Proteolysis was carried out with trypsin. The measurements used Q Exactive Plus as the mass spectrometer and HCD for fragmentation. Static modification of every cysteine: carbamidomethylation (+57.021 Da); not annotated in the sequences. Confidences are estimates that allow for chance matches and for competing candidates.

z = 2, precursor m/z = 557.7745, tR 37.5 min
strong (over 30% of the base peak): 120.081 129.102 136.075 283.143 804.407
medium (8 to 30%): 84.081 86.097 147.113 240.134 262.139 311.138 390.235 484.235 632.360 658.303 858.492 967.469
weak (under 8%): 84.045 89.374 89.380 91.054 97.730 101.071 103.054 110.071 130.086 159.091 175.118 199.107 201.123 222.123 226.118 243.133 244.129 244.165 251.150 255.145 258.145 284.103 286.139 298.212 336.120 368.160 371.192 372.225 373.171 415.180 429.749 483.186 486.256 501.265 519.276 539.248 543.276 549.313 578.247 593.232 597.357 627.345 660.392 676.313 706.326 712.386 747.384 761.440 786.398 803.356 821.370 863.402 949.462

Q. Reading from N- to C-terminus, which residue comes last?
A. Residue: lysine (K).

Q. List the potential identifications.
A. FYGDLEKDK
Confidence in the match: almost certain, 99%

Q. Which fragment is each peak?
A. 84.045 = imm(E-H2O), 84.081 = imm(K-NH3), 86.097 = imm(L/I), 120.081 = imm(F), 129.102 = y1-H2O, 130.086 = y1-NH3, 136.075 = imm(Y), 147.113 = y1, 240.134 = internal-EK-H2O, 243.133 = internal-LE, 244.129 = y2-H2O, 258.145 = internal-EK, 262.139 = y2, 283.143 = a2, 286.139 = internal-GDL, 311.138 = b2, 336.120 = internal-YGD, 368.160 = b3, 372.225 = y3-H2O, 373.171 = internal-EKD, 390.235 = y3, 415.180 = internal-GDLE, 483.186 = b4, 484.235 = y8++, 486.256 = internal-DLEK, 501.265 = y4-H2O, 519.276 = y4, 632.360 = y5, 747.384 = y6, 786.398 = y7-H2O, 804.407 = y7, 949.462 = y8-H2O, 967.469 = y8

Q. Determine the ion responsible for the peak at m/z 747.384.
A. m/z 747.384 corresponds to y6, i.e. the last 6 residues (DLEKDK), charge 1+.